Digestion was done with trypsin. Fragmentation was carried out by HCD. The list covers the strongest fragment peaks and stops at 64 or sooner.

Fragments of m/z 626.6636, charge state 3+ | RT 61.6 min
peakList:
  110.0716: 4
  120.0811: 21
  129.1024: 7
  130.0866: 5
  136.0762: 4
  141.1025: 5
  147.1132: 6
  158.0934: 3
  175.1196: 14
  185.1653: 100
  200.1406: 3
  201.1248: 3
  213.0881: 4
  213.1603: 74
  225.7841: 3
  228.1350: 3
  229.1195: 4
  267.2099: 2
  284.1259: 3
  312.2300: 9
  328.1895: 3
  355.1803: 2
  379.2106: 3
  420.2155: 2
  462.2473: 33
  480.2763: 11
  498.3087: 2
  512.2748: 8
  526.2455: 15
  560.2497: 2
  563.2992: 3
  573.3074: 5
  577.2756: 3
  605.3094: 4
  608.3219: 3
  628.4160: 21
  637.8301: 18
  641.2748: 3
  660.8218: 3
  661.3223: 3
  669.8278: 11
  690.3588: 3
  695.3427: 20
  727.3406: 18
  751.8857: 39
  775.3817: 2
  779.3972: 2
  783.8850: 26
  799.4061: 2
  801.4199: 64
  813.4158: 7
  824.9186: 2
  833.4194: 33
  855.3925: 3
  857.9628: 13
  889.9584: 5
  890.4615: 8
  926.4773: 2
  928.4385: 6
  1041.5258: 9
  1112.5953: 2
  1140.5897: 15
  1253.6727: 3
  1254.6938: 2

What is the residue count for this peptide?
Peptide length = 16 residues.

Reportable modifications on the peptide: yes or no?
Yes, it has oxidation on M13.

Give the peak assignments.
imm F 120.0811
y1-NH3 158.0934
y1 175.1196
a2 185.1653
LD-CO internal 201.1248
b2 213.1603
LD internal 229.1195
b3 312.2300
VLD internal 328.1895
y3 379.2106
y4-CH4SO 462.2473
y8-CH4SO²⁺ 480.2763
DRLL internal 498.3087
y8²⁺ 512.2748
y4 526.2455
y10-CH4SO²⁺ 573.3074
y5-CH4SO 577.2756
y10²⁺ 605.3094
y11-CH4SO²⁺ 637.8301
y5 641.2748
y11-H2O²⁺ 660.8218
y11-NH3²⁺ 661.3223
y11²⁺ 669.8278
y6-CH4SO 690.3588
y12-CH4SO²⁺ 695.3427
y12²⁺ 727.3406
y13-CH4SO²⁺ 751.8857
y13²⁺ 783.8850
y14-CH4SO²⁺ 801.4199
y14²⁺ 833.4194
y15-CH4SO²⁺ 857.9628
y15²⁺ 889.9584
y15²⁺ isotope 890.4615

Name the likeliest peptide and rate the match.
VLVLDEADRLLDM[Oxidation]GFR (confidence 0.99)

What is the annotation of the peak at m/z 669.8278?
Identity of m/z 669.8278: y11²⁺ - the last 11 residues (EADRLLDMGFR), charge 2+.

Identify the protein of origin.
ATP-dependent RNA helicase (CFC21_047467, A0A9R1FYL9), residues 278 to 293 (not unique: other genes encoding it, 6).

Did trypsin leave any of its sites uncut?
The enzyme failed to cut after R9, giving a count of 1.